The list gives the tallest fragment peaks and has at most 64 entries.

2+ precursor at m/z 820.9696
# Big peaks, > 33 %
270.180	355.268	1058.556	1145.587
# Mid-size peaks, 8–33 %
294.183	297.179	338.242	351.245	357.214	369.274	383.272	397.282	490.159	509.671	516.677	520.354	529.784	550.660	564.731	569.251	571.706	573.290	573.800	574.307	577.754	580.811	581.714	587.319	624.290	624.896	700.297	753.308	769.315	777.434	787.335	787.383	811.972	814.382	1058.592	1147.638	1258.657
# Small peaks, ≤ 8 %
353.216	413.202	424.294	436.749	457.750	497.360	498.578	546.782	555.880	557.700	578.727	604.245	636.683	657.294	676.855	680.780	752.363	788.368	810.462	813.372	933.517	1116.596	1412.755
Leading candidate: VIGIISPIDQDMLVK [90%]
PTMs: none; Precursor mass error: +1.7 ppm; Backbone bonds with an ion: 4 of 14; Measured neutral mass: 1639.925 Da; Residues the ladder does not order: V1-G3, P7-K15
Peak assignments: 270.18 b3+; 355.27 a4+; 383.27 b4+; 397.28 int. IGII; 413.20 int. SPID; 490.16 int. DQDM; 529.78 y9++; 573.29 y10++; 587.32 y5-H2O+; 700.30 int. PIDQDM; 811.97 precursor-H2O++; 1058.56 y9+; 1145.59 y10+; 1258.66 y11+

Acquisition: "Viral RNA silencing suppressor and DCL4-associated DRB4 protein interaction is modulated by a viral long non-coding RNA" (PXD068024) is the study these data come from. Source organism: Nicotiana benthamiana. Recorded for this sample: material: leaf; treatment: TurboID-EYFP-p14 (bait); extract: streptavidin enrichment of biotinylated proteins; dose: 200 µM biotin; time: 40 h post-infiltration plus 6 h biotin; method: timsTOF Pro 2, DDA. Proteolytic enzyme: trypsin.